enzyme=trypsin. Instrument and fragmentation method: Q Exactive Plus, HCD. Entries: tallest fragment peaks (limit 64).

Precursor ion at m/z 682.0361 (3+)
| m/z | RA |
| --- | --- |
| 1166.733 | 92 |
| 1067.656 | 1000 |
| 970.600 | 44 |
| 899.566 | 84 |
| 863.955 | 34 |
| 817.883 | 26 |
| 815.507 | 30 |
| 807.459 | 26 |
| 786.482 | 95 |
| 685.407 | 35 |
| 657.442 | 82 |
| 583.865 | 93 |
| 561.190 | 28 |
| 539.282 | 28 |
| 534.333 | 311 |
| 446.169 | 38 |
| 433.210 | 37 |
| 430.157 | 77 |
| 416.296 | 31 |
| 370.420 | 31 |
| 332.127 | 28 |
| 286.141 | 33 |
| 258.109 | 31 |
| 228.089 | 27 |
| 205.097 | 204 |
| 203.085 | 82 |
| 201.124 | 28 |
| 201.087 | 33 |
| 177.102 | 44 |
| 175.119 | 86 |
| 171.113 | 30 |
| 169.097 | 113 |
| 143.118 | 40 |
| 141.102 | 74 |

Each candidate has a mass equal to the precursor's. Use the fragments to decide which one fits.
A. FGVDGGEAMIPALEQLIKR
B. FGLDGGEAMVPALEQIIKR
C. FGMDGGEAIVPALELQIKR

B, peptide FGLDGGEAMVPALEQIIKR. b and y ions with a match: 9 for A, 13 for B and 11 for C.

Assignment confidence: high
Annotation:
- y1, 175.119
- y3, 416.296
- y5, 657.442
- y6, 786.482
- y7, 899.566
- y8, 970.600
- y9, 1067.656
- y9(2+), 534.333
- y10, 1166.733
- y10(2+), 583.865
- y16(2+), 863.955
- b2, 205.097
- b4, 433.210
- a2, 177.102
- internal PA-28, 141.102
- internal GL-28, 143.118
- internal PA, 169.097
- internal GL, 171.113
- internal EA, 201.087
- internal AM, 203.085
- internal EQ, 258.109
- internal GLD, 286.141
- internal EAM, 332.127
- internal PALEQ, 539.282